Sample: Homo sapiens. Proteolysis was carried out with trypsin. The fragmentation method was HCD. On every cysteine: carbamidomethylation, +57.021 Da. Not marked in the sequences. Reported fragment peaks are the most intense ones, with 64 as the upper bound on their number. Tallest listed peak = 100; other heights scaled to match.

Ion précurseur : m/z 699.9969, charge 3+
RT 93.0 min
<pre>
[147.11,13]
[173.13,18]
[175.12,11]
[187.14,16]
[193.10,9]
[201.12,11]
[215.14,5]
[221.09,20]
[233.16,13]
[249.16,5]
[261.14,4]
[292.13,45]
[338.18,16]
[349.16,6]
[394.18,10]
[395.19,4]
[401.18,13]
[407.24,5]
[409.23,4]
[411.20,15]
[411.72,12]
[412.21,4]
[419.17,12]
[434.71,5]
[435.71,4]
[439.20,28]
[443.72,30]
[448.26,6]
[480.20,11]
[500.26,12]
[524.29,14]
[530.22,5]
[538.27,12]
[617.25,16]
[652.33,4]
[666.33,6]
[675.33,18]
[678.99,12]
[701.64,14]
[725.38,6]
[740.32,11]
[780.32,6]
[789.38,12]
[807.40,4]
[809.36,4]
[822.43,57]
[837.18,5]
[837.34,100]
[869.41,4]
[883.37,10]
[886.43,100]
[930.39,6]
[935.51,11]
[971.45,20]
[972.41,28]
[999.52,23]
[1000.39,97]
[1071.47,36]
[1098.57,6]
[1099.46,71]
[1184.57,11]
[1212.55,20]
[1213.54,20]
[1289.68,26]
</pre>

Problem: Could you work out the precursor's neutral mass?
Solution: 2096.969 Da, calculated as (m/z − 1.00728) × 3.

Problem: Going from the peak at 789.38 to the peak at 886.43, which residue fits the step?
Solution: Gap: 97.05 | Match: proline (P) | Residue mass: 97.05

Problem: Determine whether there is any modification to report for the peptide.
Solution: Yes. Modification(s): oxidation on M15.

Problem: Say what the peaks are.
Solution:
147.11 y1 +K
407.24 y3 +M[+15.9949]L
538.27 y4 +M
675.33 y5 +H
789.38 y6 +N
395.19 y6^2
886.43 y7 +P
443.72 y7^2
999.52 y8 +L
500.26 y8^2
1098.57 y9 +V
971.45 y16^2
401.18 b3 +RED
530.22 b4 +E
617.25 b5 +S
780.32 b6 +Y
837.34 b7 +G
419.17 b7^2
1000.39 b8 +Y
1099.46 b9 +V
1212.55 b10 +L
725.38 y6-CH4SO
822.43 y7-CH4SO
869.41 y7-NH3
411.72 y7-CH4SO^2
935.51 y8-CH4SO
1071.47 a9
193.10 int(YG-CO)
221.09 int(YG)
349.16 int(PNH)
480.20 int(PNHM)
740.32 int(PNHMM[+15.9949]L)
1213.54 b10 iso1

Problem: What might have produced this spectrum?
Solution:
1) REDESYGYVLPNHMM[+15.9949]LK (prob. 85%)
2) REDESYGYVLPNHM[+15.9949]MLK (prob. 10%)
The fragments leave the site open.

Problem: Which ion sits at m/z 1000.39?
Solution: m/z 1000.39 = b8; the first 8 residues (REDESYGY), charge 1+.